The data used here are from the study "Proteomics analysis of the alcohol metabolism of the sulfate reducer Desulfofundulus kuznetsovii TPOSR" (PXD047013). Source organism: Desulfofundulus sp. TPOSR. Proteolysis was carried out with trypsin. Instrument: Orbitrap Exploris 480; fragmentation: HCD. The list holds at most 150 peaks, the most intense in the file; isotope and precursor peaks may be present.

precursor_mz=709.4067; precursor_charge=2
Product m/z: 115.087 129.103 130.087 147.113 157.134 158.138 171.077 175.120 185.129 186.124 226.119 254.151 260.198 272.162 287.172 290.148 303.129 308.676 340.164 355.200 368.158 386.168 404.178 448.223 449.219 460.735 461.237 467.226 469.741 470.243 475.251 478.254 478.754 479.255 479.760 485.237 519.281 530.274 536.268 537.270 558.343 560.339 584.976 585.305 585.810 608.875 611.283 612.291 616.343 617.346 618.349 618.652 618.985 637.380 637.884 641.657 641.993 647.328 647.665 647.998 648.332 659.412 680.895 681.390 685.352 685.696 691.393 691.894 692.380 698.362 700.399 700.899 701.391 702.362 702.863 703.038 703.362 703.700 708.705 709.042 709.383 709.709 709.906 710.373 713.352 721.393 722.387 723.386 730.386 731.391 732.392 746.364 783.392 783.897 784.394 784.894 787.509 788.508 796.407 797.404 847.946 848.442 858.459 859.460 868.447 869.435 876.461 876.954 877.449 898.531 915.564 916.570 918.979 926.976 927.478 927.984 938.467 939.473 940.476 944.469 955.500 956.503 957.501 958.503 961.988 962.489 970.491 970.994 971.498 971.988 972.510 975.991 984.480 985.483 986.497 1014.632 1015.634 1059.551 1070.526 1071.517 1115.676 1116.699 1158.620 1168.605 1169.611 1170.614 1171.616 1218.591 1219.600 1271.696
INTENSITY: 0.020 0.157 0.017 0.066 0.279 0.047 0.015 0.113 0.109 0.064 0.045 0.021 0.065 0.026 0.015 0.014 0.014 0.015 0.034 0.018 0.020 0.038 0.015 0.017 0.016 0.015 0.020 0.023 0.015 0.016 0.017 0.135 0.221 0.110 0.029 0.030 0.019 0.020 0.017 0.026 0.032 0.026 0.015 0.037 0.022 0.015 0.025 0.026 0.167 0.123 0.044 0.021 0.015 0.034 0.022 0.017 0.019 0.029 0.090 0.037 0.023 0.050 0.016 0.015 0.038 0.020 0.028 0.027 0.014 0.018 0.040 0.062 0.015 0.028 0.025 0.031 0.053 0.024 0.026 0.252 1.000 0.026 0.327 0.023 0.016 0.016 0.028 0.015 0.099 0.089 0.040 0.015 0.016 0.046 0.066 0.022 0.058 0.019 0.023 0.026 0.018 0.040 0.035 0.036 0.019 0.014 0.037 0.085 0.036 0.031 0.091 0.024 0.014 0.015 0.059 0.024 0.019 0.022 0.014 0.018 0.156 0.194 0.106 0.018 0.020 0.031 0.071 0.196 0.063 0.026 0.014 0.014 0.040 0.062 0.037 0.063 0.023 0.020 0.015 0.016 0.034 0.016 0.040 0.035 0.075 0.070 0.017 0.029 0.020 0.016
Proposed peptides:
1) GSGTTVQKVNSVLK: 99%
Mods: none; Molecular formula: C60H108N18O21; Calculated mass: 1416.7936 Da; Mass error: +3.7 ppm; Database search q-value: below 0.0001; Protein match: Signal recognition particle protein (ffh, A0A1M6KU80); Location: 396-409; Neutral mass: 1416.799 Da; Order not fixed by the main ion series: N10-S11
Annotated peaks: 129.103 y1-H2O+; 955.500 b10-NH3+; 478.254 b10-NH3++; 915.564 y8+; 147.113 y1+; 260.198 y2+; 1014.632 y9+; 700.899 precursor-NH3++; 787.509 y7+; 659.412 y6+; 700.399 precursor-H2O++; 1158.620 b12+; 386.168 b5-H2O+; 859.460 b9+ isotope; 858.459 b9+; 1115.676 y10+; 637.380 y12++; 558.343 y10++; 898.531 y8-NH3+; 485.237 b6-H2O+; 560.339 y5+; 916.570 y8+ isotope; 1015.634 y9+ isotope; 637.884 y12++ isotope; 1059.551 b11+; 530.274 b11++; 788.508 y7+ isotope; 130.087 y1-NH3+; 1271.696 b13+; 680.895 y13++; 681.390 y13++ isotope; 608.875 y11++; 404.178 b5+; 303.129 b4+